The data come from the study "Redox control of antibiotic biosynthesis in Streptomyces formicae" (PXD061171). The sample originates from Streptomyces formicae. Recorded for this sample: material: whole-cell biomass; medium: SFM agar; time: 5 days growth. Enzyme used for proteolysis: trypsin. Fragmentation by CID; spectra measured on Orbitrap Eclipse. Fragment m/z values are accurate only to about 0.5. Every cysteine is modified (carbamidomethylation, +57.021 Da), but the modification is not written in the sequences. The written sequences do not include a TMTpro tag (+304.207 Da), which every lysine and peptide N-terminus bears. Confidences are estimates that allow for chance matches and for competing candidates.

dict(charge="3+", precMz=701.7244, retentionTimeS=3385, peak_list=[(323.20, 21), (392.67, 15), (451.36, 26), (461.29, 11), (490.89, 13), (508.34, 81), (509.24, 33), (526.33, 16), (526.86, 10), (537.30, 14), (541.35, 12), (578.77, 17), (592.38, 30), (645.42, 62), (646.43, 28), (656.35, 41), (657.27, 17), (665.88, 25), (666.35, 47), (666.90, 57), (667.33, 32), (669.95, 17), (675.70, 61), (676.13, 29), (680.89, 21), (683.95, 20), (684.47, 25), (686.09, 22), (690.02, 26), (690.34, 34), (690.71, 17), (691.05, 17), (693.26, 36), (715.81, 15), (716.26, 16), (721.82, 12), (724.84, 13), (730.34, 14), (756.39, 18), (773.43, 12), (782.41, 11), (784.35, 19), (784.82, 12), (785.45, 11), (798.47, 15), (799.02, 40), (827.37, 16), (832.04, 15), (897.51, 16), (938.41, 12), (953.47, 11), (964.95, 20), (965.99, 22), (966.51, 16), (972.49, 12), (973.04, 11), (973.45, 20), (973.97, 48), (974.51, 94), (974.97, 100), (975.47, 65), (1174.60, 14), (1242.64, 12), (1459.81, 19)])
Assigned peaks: 323.20 is y3^2 | 392.67 is b4^2 | 451.36 is y1 | 490.89 is b6-18^2 | 508.34 is y2 | 509.24 is y2 iso1 | 526.33 is b7-18^2 | 541.35 is b2 | 592.38 is b8^2 | 645.42 is y3 | 646.43 is y3 iso1 | 656.35 is b3 | 657.27 is b3 iso1 | 666.35 is b9^2 | 724.84 is y10^2 | 730.34 is b10^2 | 756.39 is y4-17 or a4 | 773.43 is y4 | 782.41 is y11^2 | 784.35 is b4 | 798.47 is b11^2 | 827.37 is b12^2 | 897.51 is b5
Putative peptide: HVDQLTANFQHGK - 0.99
Modified residues: only the fixed ones | Calculated monoisotopic mass: 2102.1518 Da | Mass error: -0.2 ppm | Explained intensity: 35% | Bond coverage: 9 of 12 | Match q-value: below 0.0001 | Protein match: Putative tellurium resistance protein (KY5_7943c, A0A291QML5) | Residues: 111-123 | Organism: Streptomyces formicae | Order not shown by the fragments: H1-V2, T6-N8